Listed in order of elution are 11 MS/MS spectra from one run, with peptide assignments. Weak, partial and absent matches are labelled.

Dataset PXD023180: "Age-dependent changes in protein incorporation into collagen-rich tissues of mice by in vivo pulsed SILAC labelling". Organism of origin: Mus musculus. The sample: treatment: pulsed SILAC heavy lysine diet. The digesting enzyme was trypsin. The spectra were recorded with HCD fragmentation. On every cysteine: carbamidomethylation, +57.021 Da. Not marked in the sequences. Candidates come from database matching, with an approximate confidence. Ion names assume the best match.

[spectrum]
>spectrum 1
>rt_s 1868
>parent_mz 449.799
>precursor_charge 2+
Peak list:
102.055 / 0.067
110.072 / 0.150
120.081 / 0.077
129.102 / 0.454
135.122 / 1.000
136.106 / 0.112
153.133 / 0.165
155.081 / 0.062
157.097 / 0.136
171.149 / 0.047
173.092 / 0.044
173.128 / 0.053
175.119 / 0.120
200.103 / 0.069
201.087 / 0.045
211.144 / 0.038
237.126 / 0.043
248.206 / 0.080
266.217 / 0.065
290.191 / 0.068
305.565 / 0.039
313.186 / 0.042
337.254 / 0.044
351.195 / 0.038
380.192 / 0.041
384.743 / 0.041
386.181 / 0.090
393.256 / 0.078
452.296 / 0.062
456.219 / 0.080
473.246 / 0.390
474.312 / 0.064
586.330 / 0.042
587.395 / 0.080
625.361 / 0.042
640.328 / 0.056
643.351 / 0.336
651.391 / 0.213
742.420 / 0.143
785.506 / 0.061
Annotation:
| m/z | ion |
|---|---|
| 135.122 | y1-H2O |
| 136.106 | y1-NH3 |
| 153.133 | y1 |
| 248.206 | b2 |
| 266.217 | y2 |
| 384.743 | y6-NH3^2+ |
| 393.256 | y6^2+ |
| 452.296 | y3 |
| 651.391 | y5 |
| 785.506 | y6 |
Proposed peptide: LK(+6)AQWLK(+6)
Assignment confidence: 0.75
Close rivals: IK(+6)AQWLK(+6) (prob. 0.20)
I/L variants: identical fragment masses.

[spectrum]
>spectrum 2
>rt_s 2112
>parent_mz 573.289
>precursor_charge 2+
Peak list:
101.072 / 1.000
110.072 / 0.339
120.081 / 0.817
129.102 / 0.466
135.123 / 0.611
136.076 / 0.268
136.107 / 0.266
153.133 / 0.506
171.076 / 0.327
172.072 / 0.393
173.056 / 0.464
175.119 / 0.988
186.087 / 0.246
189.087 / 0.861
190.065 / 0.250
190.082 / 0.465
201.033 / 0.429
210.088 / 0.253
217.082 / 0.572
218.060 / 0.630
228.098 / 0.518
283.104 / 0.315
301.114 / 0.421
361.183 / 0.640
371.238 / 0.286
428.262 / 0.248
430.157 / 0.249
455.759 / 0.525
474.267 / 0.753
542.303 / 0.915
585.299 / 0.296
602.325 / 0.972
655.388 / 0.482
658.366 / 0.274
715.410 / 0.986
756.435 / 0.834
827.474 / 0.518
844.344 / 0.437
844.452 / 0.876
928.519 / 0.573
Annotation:
| m/z | ion |
|---|---|
| 120.081 | imm F |
| 135.123 | y1-H2O |
| 136.107 | y1-NH3 |
| 153.133 | y1 |
| 190.065 | a2 |
| 218.060 | b2 |
| 371.238 | y3 |
| 455.759 | y9-H2O^2+ |
| 542.303 | y5 |
| 655.388 | y6 |
| 756.435 | y7 |
| 827.474 | y8 |
| 928.519 | y9 |
Proposed peptide: GCTATLGNFAK(+6)
Assignment confidence: 0.99
Calculated monoisotopic mass: 1144.5642 Da | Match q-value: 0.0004 | Residues whose order the peaks leave open: G1-C2, G7-N8, F9-A10

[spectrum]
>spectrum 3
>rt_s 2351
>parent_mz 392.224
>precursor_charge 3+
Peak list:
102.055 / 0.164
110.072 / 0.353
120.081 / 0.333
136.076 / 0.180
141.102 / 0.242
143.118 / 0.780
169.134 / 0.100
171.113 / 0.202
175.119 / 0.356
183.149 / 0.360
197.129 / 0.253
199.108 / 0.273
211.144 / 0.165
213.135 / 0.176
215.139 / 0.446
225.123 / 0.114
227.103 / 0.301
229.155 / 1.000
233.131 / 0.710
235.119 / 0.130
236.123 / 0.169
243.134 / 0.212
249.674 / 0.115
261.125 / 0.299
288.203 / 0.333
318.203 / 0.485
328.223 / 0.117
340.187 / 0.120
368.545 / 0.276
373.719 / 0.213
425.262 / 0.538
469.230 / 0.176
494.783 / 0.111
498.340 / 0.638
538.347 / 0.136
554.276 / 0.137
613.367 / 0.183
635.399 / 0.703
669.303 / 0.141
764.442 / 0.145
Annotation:
| m/z | ion |
|---|---|
| 102.055 | imm E |
| 110.072 | imm H |
| 141.102 | a2 |
| 175.119 | y1 |
| 213.135 | y3^2+ |
| 288.203 | y2 |
| 318.203 | y5^2+ |
| 340.187 | PEL internal |
| 368.545 | y9^3+ |
| 373.719 | y6-H2O^2+ |
| 425.262 | y3 |
| 469.230 | PELE internal |
| 494.783 | y8-H2O^2+ |
| 538.347 | y4 |
| 635.399 | y5 |
| 764.442 | y6 |
Proposed peptide: APELEPLHLR
Assignment confidence: 0.99
Calculated monoisotopic mass: 1173.6506 Da | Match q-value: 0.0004 | Protein: Titin (Ttn, A2ASS6) | Location: 1680-1689 | Termini: one end was not made by the enzyme | Residues whose order the peaks leave open: P2-L4

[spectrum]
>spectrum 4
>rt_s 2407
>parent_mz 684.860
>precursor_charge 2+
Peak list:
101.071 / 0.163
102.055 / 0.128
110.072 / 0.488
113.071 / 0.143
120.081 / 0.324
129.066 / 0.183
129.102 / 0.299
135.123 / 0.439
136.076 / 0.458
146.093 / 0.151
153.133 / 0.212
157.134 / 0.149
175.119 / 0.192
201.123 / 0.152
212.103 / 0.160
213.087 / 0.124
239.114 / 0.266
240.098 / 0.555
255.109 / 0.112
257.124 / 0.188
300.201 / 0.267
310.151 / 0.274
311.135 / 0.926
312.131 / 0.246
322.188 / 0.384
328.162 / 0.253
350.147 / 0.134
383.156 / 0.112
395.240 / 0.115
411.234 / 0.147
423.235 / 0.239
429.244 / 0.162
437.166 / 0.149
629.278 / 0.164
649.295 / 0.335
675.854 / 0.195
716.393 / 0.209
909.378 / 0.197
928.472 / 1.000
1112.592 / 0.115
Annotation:
| m/z | ion |
|---|---|
| 101.071 | a1 |
| 102.055 | imm E |
| 120.081 | imm F |
| 135.123 | y1-H2O |
| 153.133 | y1 |
| 201.123 | TV internal |
| 213.087 | PD internal |
| 239.114 | b2-H2O |
| 240.098 | b2-NH3 |
| 257.124 | b2 |
| 300.201 | y2 |
| 310.151 | b3-H2O |
| 311.135 | b3-NH3 |
| 328.162 | b3 |
| 411.234 | y3-H2O |
| 423.235 | b4-H2O |
| 429.244 | y3 |
| 629.278 | PDSTVE internal |
| 675.854 | p-H2O^2+ |
| 716.393 | y6 |
| 928.472 | y8 |
| 1112.592 | y10 |
Proposed peptide: QQAIPDSTVEFK(+6)
Assignment confidence: 0.99
Calculated monoisotopic mass: 1367.7028 Da | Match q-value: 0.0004 | Protein: Titin (Ttn, A2ASS6) | Location: 6227-6238 | Residues whose order the peaks leave open: P5-D6, S7-V9

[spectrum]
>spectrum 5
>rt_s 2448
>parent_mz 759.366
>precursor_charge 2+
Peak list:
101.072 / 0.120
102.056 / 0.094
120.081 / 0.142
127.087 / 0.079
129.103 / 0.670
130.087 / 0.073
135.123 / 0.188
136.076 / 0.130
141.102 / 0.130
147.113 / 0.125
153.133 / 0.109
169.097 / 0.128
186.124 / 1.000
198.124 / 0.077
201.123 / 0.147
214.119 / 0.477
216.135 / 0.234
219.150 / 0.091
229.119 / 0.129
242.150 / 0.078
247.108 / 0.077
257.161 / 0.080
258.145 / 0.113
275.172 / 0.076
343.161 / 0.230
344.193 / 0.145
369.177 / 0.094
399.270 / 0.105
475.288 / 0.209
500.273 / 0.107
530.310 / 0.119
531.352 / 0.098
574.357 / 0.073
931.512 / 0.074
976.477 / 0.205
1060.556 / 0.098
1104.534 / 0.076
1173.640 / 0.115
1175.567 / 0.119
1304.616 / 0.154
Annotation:
| m/z | ion |
|---|---|
| 101.072 | imm Q |
| 102.056 | imm E |
| 120.081 | imm F |
| 135.123 | y1-H2O |
| 153.133 | y1 |
| 186.124 | a2 |
| 201.123 | VE-CO internal |
| 214.119 | b2 |
| 229.119 | VE internal |
| 343.161 | b3 |
| 399.270 | y3 |
| 530.310 | y4 |
| 976.477 | y8 |
| 1104.534 | y9 |
| 1175.567 | y10 |
| 1304.616 | y11 |
Proposed peptide: NVEAQSTEEMFVK(+6)
Assignment confidence: 0.99
Calculated monoisotopic mass: 1516.7175 Da | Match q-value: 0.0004 | Protein: Leukocyte surface antigen CD47 (Cd47, Q61735) | Location: 45-57 | Residues whose order the peaks leave open: N1-V2, S6-E9, F11-V12

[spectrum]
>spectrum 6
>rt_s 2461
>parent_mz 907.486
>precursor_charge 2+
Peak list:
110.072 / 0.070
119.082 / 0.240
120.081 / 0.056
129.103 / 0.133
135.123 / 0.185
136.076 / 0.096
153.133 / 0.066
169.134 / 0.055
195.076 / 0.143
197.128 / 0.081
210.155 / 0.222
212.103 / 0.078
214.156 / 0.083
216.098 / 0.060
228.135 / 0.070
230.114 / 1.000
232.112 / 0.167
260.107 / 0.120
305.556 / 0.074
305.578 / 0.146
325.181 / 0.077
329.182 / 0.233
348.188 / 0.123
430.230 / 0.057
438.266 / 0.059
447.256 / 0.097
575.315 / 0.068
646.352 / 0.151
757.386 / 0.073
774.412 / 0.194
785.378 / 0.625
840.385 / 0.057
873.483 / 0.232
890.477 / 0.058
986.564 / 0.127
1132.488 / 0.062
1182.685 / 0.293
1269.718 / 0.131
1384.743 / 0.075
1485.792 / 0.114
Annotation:
| m/z | ion |
|---|---|
| 129.103 | y1-H2O |
| 169.134 | PV-CO internal |
| 197.128 | PV internal |
| 212.103 | b2-H2O |
| 228.135 | QV internal |
| 230.114 | b2 |
| 329.182 | b3 |
| 348.188 | y3 |
| 430.230 | b4 |
| 447.256 | y4 |
| 575.315 | y5 |
| 646.352 | y6 |
| 757.386 | y7-NH3 |
| 774.412 | y7 |
| 873.483 | y8 |
| 986.564 | y9 |
| 1182.685 | y11 |
| 1269.718 | y12 |
| 1384.743 | y13 |
| 1485.792 | y14 |
Proposed peptide: TQVTDSPVLVQAQVNSK
Assignment confidence: 0.99
Calculated monoisotopic mass: 1812.9581 Da | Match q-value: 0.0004 | Protein: Nebulin (Neb, A0A571BF58) | Location: 498-514 | Termini: one end was not made by the enzyme | Residues whose order the peaks leave open: T1-Q2, P7-V8, N15-K17

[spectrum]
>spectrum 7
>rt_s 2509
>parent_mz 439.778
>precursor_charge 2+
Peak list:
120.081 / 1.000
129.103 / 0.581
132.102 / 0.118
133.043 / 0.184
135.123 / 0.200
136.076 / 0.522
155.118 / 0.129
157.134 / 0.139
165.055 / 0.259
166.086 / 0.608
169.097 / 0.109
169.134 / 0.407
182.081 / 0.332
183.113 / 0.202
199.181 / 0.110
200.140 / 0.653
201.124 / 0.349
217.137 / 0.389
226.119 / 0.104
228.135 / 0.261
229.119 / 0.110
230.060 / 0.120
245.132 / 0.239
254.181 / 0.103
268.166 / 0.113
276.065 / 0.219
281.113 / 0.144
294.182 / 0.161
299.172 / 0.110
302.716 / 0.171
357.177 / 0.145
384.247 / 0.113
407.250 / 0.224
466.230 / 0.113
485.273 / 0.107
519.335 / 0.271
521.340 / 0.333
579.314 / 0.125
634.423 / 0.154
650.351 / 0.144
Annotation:
| m/z | ion |
|---|---|
| 135.123 | y1-H2O |
| 217.137 | a2 |
| 245.132 | b2 |
| 254.181 | y2 |
| 521.340 | y5 |
| 634.423 | y6 |
Proposed peptide: LMIPAVTK(+6)
Assignment confidence: 0.55

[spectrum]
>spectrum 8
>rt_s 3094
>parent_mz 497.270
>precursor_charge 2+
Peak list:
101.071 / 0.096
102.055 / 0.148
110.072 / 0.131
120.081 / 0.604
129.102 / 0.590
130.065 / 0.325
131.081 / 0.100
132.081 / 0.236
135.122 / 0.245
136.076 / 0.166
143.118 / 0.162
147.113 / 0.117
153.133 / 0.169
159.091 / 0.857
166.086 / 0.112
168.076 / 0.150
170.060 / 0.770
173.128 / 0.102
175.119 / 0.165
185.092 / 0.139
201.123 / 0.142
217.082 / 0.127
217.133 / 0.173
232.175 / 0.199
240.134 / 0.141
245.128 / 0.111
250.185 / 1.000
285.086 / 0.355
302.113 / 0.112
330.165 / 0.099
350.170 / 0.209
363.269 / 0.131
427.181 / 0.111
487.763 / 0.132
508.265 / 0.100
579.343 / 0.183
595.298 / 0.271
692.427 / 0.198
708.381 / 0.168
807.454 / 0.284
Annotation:
| m/z | ion |
|---|---|
| 102.055 | imm E |
| 135.122 | y1-H2O |
| 153.133 | y1 |
| 159.091 | imm W |
| 232.175 | y2-H2O |
| 250.185 | y2 |
| 302.113 | b2 |
| 330.165 | LSE internal |
| 363.269 | y3 |
| 579.343 | y5 |
| 692.427 | y6 |
| 807.454 | y7 |
Proposed peptide: WDLSELPK(+6)
Assignment confidence: 0.99
Calculated monoisotopic mass: 992.5274 Da | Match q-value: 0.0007 | Protein: Probable ATP-dependent RNA helicase DDX17 (Ddx17, Q501J6) | Location: 43-50 | Residues whose order the peaks leave open: S4-E5

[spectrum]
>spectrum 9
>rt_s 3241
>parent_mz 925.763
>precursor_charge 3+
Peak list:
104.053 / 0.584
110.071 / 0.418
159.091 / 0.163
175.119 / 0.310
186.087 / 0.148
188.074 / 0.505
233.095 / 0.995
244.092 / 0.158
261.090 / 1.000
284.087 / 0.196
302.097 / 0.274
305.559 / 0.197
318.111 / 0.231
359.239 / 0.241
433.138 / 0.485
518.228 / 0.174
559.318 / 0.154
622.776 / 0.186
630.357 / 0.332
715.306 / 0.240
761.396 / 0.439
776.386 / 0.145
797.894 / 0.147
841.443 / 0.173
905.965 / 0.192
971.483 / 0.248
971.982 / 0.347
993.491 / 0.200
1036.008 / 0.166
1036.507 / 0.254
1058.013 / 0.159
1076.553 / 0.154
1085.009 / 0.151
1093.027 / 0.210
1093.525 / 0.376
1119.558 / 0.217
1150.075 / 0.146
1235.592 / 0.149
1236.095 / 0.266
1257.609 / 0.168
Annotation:
| m/z | ion |
|---|---|
| 104.053 | imm M |
| 110.071 | imm H |
| 175.119 | y1 |
| 233.095 | a2 |
| 244.092 | NE internal |
| 261.090 | b2 |
| 284.087 | EGD-H2O internal |
| 302.097 | EGD internal |
| 318.111 | b3 |
| 359.239 | y3 |
| 433.138 | b4 |
| 559.318 | y5 |
| 630.357 | y6 |
| 761.396 | y7 |
| 797.894 | y14-NH3^2+ |
| 1119.558 | y10 |
Proposed peptide: MEGDLNEMEIQLNHSN(deam)RMAAEALR at M+2
Assignment confidence: 0.55
Close rivals: MEGDLNEMEIQLN(deam)HSNRMAAEALR at M+2 (prob. 0.15); MEGDLN(deam)EMEIQLNHSNRMAAEALR at M+2 (prob. 0.15)

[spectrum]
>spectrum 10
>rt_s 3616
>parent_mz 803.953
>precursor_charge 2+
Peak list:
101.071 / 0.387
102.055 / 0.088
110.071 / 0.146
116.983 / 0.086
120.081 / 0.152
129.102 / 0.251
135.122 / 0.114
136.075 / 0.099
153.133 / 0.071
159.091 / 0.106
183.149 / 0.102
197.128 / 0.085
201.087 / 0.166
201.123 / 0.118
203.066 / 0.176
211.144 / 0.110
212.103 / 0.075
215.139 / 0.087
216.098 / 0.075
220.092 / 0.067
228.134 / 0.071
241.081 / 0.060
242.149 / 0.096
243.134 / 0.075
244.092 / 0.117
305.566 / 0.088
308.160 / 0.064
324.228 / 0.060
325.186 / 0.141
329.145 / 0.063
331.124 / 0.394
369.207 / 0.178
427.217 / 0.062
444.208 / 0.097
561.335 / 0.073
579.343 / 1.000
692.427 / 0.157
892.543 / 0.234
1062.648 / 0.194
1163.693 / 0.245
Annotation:
| m/z | ion |
|---|---|
| 101.071 | imm Q |
| 102.055 | imm E |
| 135.122 | y1-H2O |
| 153.133 | y1 |
| 183.149 | LP-CO internal |
| 197.128 | LT-H2O internal |
| 201.123 | LS internal |
| 203.066 | b2 |
| 211.144 | LP internal |
| 215.139 | LT internal |
| 216.098 | DQ-CO internal |
| 242.149 | QL internal |
| 244.092 | DQ internal |
| 324.228 | LLP internal |
| 331.124 | b3 |
| 369.207 | y3 |
| 427.217 | PLSE internal |
| 444.208 | b4 |
| 561.335 | y5-H2O |
| 579.343 | y5 |
| 692.427 | y6 |
| 892.543 | y8 |
| 1062.648 | y10 |
| 1163.693 | y11 |
Proposed peptide: SDQLTGLSLLPLSEK(+6)
Assignment confidence: 0.99
Calculated monoisotopic mass: 1605.8921 Da | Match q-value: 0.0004 | Protein: Plectin (Plec, Q9QXS1) | Location: 3345-3359 | Residues whose order the peaks leave open: S1-D2, G6-L7, S8-L9, P11-L12, S13-E14

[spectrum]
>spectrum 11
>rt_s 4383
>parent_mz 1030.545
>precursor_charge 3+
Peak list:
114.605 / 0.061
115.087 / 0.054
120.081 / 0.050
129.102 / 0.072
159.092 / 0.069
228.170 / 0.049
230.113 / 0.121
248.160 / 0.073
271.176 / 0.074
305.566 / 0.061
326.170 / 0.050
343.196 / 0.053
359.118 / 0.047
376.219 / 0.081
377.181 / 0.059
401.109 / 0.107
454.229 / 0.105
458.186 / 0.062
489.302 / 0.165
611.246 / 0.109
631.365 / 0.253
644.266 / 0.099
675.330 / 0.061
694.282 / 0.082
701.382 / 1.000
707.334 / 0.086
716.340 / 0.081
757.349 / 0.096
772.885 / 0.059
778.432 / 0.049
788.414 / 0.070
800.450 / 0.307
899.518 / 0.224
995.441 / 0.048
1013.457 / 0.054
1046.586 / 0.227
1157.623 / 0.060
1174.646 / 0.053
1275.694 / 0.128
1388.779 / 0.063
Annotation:
| m/z | ion |
|---|---|
| 120.081 | imm F |
| 129.102 | a2 |
| 159.092 | imm W |
| 230.113 | TQ internal |
| 248.160 | y2 |
| 326.170 | PDL internal |
| 343.196 | ITQ internal |
| 359.118 | GDDA internal |
| 376.219 | y3 |
| 377.181 | TQF internal |
| 454.229 | PDLQ internal |
| 458.186 | b5 |
| 489.302 | y4 |
| 644.266 | b6 |
| 701.382 | y6 |
| 707.334 | b14-H2O^2+ |
| 716.340 | b14^2+ |
| 757.349 | b7 |
| 772.885 | b15^2+ |
| 800.450 | y7 |
| 899.518 | y8 |
| 1046.586 | y9 |
| 1157.623 | y10-NH3 |
| 1174.646 | y10 |
| 1275.694 | y11 |
| 1388.779 | y12 |
Proposed peptide: VGDDAWIKDTTGTALRITQFVVPDLQTK at M+1
Assignment confidence: 0.99
Calculated monoisotopic mass: 3087.6241 Da | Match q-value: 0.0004 | Protein: Titin (Ttn, A2ASS6) | Location: 22503-22530 | Residues whose order the peaks leave open: V1-A5, K8-A14, P23-D24, T27-K28